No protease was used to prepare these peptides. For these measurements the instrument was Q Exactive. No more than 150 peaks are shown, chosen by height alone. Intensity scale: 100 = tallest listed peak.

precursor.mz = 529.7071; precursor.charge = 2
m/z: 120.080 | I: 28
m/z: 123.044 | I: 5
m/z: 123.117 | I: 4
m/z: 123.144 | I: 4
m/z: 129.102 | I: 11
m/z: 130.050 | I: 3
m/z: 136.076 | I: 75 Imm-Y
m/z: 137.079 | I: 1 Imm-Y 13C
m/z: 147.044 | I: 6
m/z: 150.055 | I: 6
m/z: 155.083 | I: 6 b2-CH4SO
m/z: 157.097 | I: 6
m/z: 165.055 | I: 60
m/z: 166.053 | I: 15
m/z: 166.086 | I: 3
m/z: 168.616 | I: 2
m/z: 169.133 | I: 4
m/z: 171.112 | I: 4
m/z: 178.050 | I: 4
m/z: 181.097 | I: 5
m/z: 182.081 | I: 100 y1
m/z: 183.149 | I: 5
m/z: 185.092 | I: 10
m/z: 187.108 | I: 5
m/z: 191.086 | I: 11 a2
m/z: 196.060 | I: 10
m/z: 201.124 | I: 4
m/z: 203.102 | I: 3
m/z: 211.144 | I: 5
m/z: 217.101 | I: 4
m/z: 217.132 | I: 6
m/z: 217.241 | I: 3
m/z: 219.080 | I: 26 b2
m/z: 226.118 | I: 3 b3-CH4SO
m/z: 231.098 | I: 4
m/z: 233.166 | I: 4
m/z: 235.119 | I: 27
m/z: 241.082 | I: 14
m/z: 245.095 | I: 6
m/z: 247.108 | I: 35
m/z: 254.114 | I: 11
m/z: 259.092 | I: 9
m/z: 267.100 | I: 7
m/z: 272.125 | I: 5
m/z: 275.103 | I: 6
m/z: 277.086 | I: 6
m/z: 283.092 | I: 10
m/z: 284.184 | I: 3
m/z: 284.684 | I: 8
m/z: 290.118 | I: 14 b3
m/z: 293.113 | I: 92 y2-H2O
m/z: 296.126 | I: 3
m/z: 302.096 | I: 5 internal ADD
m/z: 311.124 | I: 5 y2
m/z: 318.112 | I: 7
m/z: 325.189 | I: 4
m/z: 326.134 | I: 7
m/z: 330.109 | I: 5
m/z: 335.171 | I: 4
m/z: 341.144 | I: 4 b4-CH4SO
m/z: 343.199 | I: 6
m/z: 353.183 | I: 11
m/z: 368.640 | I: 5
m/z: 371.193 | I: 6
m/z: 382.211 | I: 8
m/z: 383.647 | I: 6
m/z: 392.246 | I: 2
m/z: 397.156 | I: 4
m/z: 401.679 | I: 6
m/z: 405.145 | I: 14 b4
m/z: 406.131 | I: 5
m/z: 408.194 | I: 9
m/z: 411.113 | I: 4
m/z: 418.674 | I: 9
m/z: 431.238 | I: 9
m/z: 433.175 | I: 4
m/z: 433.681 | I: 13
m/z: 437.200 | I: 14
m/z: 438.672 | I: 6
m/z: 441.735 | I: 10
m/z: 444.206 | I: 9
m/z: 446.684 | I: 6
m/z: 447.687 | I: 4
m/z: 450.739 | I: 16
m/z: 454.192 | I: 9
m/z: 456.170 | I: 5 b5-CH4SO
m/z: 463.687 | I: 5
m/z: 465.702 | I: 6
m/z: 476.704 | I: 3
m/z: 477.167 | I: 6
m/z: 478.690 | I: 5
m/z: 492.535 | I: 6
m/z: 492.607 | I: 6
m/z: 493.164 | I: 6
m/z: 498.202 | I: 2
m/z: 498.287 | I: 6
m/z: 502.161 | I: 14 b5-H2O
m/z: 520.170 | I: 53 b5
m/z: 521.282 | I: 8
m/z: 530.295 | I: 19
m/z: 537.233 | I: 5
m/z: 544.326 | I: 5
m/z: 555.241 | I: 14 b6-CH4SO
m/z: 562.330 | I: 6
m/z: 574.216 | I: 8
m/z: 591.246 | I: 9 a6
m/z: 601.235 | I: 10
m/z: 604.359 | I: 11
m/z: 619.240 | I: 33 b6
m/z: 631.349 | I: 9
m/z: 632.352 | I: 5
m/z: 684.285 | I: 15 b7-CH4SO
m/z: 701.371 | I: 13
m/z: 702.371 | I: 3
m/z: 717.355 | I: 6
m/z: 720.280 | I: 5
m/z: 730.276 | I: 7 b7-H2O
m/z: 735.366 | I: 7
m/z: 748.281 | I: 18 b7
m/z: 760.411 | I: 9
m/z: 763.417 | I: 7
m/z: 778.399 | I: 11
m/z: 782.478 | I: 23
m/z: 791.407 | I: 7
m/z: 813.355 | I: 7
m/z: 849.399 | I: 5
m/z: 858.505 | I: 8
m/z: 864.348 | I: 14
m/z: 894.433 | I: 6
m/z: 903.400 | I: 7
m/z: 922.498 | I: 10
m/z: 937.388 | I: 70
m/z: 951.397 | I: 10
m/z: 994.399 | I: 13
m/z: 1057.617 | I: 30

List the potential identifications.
{"M[+15.9949]AADDVEEY": "99%"}

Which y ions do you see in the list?
y1 and y2.

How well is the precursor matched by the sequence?
Using the theoretical m/z of 529.7028, one obtains an error of +8.2 ppm.

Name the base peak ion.
m/z 182.081, ion y1, the last residue (Y), charge 1+.